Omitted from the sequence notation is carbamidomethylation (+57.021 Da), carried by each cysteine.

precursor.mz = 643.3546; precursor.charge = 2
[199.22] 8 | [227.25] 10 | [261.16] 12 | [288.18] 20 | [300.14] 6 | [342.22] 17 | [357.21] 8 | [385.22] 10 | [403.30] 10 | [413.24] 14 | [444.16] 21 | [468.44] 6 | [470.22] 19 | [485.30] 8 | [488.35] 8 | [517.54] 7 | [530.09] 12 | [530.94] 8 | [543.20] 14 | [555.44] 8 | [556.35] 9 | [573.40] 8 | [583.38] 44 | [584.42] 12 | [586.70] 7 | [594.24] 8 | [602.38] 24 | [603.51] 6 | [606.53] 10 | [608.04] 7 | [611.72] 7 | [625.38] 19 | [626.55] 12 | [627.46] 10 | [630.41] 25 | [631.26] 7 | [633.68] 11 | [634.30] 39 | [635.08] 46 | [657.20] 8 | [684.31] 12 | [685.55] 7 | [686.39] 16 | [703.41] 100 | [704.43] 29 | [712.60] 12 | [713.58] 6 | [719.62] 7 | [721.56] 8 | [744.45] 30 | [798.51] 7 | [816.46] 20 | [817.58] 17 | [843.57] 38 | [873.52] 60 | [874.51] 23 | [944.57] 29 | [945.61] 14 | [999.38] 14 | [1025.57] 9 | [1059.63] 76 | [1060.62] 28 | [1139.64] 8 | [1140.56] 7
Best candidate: LLDAGITNNLNK
Match confidence: 99%
PTMs: none | Precursor mass error: -7.1 ppm | Intensity explained: 58% | From protein: Glycosyl transferase CAP10 domain-containing protein (CHLRE_07g329350v5, A0A2K3DJU0) | Residues: 252-263 | Protein's organism: Chlamydomonas reinhardtii
Explained peaks: 199.22: a2, 227.25: b2, 261.16: y2, 342.22: b3, 357.21: y3-NH3, 385.22: a4, 413.24: b4, 470.22: b5, 488.35: y4, 583.38: b6, 584.42: b6 isotope, 602.38: y5, 603.51: y5 isotope, 634.30: prec-H2O++, 684.31: b7, 686.39: y6-NH3, 703.41: y6, 704.43: y6 isotope, 816.46: y7, 873.52: y8, 874.51: y8 isotope, 944.57: y9, 945.61: y9 isotope, 1025.57: b10, 1059.63: y10, 1060.62: y10 isotope, 1139.64: b11

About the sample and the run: The sample was obtained from Chlamydomonas reinhardtii. Sample details: run type: fraction series; strain: UTEX 2337 (cell wall-less); material: whole cells; extract: nuclear extract (CelLytic PN kit); method: size exclusion fractionation (BioSep-SEC-s4000), Orbitrap Fusion; fraction: 34. Protease used: trypsin. Fragment masses are of low resolution, good to about 0.5 m/z.